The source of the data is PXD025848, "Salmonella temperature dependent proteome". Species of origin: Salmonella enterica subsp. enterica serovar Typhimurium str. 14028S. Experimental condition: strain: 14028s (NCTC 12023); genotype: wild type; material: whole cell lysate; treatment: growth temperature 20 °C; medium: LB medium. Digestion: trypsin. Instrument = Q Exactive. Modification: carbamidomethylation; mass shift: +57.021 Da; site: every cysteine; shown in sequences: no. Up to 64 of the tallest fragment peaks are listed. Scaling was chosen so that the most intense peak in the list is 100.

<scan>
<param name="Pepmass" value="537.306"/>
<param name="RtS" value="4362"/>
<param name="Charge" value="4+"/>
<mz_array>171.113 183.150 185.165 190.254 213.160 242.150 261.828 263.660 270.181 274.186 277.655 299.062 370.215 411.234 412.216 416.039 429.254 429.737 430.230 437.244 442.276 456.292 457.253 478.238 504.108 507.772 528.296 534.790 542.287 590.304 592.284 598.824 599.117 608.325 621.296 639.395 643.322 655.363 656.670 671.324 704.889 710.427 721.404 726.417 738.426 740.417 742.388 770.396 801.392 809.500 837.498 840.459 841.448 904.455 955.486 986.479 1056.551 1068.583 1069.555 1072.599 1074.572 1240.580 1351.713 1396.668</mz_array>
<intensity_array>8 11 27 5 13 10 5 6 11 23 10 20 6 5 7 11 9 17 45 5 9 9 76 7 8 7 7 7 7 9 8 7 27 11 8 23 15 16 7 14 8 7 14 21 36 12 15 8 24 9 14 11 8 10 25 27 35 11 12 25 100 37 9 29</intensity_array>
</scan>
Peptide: TRAQPIAVIQIDNPAKPGEK
Probability correct: 99%
Modified residues: none
Chemical formula: C94H160N28O29
Share of listed intensity explained: 34%
Backbone bonds with an ion: 11 of 19
Order not fixed by the main ion series: T1-Q4, P14-K16, P17-K20
Assigned peaks: 430.230 is y4, 726.417 is y7, 840.459 is y8, 955.486 is y9, 478.238 is y9(2+), 1068.583 is y10, 534.790 is y10(2+), 598.824 is y11(2+), 655.363 is y12(2+), 437.244 is y12(3+), 704.889 is y13(2+), 740.417 is y14(2+), 457.253 is b4, 277.655 is b5(2+), 738.426 is b7, 837.498 is b8, 412.216 is y4-H2O, 590.304 is y11-NH3(2+), 721.404 is b7-NH3, 809.500 is a8, 411.234 is int NPAK
Probably co-isolated: VIGVGGGGGNAVEHMVR, charge 3, m/z 536.95; its peaks: 213.160 is b2, 270.181 is b3, 274.186 is y2, 542.287 is y4, 770.396 is y6, 1240.580 is y13